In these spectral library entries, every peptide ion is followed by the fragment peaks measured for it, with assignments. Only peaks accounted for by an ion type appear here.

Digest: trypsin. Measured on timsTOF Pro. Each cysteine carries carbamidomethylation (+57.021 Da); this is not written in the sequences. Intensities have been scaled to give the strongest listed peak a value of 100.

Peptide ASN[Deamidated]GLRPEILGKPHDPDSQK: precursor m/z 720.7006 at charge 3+
350.143|13(internal PHD) 362.198|5(y3) 462.206|11(y8²⁺) 477.224|10(y4)
517.755|10(y9-NH3²⁺) 557.256|8(y5-NH3) 574.283|24(y5) 667.845|10(y12²⁺)
667.874|7(b13²⁺) 689.307|9(y6) 714.711|15(parent-H2O³⁺) 715.029|37(parent-NH3³⁺)
736.396|5(b14²⁺) 736.898|5(b14²⁺ isotope) 793.912|100(b15²⁺) 826.363|6(y7)
826.400|5(b8) 899.945|22(b17²⁺) 905.407|6(y8-H2O) 906.396|10(y8-NH3)
922.459|5(b9-NH3) 923.412|30(y8) 939.479|7(b9) 1007.500|10(b19²⁺)
1052.561|20(b10) 1109.575|19(b11) 1237.688|6(b12)
Certainty: 0.85